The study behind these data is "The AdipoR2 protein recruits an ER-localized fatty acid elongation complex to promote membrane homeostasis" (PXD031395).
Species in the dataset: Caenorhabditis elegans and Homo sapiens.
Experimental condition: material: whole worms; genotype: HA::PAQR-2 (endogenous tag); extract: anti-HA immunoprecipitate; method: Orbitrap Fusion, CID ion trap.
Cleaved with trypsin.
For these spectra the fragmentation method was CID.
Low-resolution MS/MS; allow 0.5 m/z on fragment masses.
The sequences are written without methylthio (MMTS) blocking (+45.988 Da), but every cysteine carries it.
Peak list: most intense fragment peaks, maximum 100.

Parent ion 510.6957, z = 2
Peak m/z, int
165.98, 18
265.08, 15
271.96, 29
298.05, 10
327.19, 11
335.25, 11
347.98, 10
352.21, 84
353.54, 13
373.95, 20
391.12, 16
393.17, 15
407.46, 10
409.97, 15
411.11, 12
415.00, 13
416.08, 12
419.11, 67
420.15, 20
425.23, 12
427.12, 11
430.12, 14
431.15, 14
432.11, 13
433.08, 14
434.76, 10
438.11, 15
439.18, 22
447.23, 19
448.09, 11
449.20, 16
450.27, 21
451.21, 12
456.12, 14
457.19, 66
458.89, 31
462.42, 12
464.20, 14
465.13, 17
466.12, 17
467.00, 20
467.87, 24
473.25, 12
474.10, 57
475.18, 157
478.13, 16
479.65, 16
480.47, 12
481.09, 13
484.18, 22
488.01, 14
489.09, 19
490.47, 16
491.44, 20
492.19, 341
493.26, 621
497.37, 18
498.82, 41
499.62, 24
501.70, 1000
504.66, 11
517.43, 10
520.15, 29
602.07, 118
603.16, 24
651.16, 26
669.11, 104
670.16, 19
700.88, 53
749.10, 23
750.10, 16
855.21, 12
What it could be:
  GDVFTCSVM[Oxidation] (firm, 98%)
Molecular formula: C41H65N9O15S3; Error: +0.6 ppm; Backbone bonds with an ion: 4 of 8; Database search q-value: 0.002; Neutral mass: 1019.377 Da
Matched peaks: b3 271.96; y3 352.21; b4 419.11; b4 isotope 420.15; precursor-H2O^2+ 501.70; b5 520.15; y5 602.07; y5 isotope 603.16; b6-H2O 651.16; b6 669.11; b6 isotope 670.16; y6 749.10